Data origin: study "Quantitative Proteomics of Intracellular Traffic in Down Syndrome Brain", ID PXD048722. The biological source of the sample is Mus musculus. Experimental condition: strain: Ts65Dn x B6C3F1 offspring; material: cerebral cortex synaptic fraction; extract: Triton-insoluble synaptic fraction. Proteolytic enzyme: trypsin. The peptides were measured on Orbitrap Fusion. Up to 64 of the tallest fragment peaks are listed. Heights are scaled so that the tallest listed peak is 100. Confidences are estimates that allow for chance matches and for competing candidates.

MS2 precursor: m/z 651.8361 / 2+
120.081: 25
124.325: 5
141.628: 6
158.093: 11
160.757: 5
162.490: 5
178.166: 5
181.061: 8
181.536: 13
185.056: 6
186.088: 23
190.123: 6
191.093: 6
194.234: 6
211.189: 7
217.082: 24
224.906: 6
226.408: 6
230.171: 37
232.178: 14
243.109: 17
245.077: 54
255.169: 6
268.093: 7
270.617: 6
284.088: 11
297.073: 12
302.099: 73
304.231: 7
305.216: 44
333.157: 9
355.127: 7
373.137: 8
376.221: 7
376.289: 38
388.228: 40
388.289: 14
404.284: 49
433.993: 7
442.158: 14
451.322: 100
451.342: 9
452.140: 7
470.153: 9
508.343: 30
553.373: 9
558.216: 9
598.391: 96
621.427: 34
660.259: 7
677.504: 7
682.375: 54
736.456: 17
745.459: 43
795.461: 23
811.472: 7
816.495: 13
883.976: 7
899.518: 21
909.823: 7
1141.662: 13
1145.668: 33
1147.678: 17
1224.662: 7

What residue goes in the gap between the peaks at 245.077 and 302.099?
Gap: 57.022 | Match: glycine (G) | Residue mass: 57.021

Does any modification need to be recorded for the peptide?
Yes. Mods: a TMTpro tag on K9.

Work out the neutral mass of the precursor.
1301.658 Da = 2 × (m/z − 1.00728).

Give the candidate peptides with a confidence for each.
DEGANAFFK(tmtpro), probability 99%

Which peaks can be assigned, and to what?
- y1, 451.322
- y2, 598.391
- y3, 745.459
- y4, 816.495
- b2, 245.077
- b3, 302.099
- b4, 373.137
- b6, 558.216
- b3-18, 284.088
- b4-18, 355.127
- b5-17, 470.153
- a2, 217.082
- internal GAN, 243.109
- internal NAF, 333.157
- immonium F, 120.081
- intact tag, 305.216